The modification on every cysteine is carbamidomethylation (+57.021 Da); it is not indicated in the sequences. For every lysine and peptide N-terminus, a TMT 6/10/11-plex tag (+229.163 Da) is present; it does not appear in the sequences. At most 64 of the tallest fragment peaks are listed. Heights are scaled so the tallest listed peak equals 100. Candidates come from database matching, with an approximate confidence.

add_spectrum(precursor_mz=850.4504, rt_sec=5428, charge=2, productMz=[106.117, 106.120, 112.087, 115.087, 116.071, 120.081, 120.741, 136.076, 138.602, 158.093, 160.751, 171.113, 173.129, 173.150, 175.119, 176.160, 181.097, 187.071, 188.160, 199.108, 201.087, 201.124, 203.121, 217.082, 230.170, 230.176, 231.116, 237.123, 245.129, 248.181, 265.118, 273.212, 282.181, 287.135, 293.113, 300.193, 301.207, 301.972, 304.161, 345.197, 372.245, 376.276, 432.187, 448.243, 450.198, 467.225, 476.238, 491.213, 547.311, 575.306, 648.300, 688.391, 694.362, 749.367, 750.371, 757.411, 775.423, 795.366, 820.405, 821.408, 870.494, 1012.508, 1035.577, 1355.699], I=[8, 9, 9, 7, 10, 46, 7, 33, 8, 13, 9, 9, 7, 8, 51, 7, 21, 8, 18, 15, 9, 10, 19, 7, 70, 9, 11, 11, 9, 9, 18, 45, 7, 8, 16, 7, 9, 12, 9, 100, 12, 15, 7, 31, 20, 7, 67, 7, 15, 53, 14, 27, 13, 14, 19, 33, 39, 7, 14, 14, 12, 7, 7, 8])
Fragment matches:
ion	m/z
y1 +R	175.12
y2 +E	304.16
y3 +Y	467.23
y8	1012.51
y11 +MVL	1355.70
b1 +D	345.20
b2 +M	476.24
b3 +V	575.31
b4 +L	688.39
b5 +S	775.42
b7 +IF	1035.58
y1-NH3	158.09
y2-NH3	287.14
y3-NH3	450.20
y5-NH3	648.30
y6-NH3	795.37
b5-H2O	757.41
b6-H2O	870.49
a2	448.24
a3	547.31
internal PT-CO	171.11
internal LS-CO	173.13
internal PT-H2O	181.10
internal PT	199.11
internal LS	201.12
internal MV-CO	203.12
internal MV	231.12
internal TY-CO	237.12
internal FP	245.13
internal TY	265.12
internal VLS-H2O	282.18
internal YE	293.11
internal VLS	300.19
internal PTYE	491.21
R-NH3 immonium	112.09
F immonium	120.08
Y immonium	136.08
intact tag	230.17
Call: DMVLSIFPTYER
Assignment confidence: 0.99
Mods: only the fixed ones; Elemental formula: C75[13C]4H123N16[15N]O22S; Calculated monoisotopic mass: 1698.8854 Da; Error: +0.5 ppm; Matched intensity: 74%; Bond coverage: 9 of 11; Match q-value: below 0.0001; Protein: DNA replication licensing factor Mcm2 (Mcm2, P49735); Location: 250-261; Protein's organism: Drosophila melanogaster; Observed mass: 1698.886 Da; Order taken from the database: I6-F7, P8-T9

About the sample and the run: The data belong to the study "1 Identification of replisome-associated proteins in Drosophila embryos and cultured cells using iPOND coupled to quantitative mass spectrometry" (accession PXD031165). Source species: Drosophila melanogaster. Experimental condition: material: whole embryos; time: 3-5 h after egg laying (post-MZT); extract: iPOND streptavidin pull-down of EdU-labelled nascent chromatin; multiplexed conditions: EdU pulse and thymidine chase replicates. Cleaved with trypsin. Fragmentation was carried out by HCD.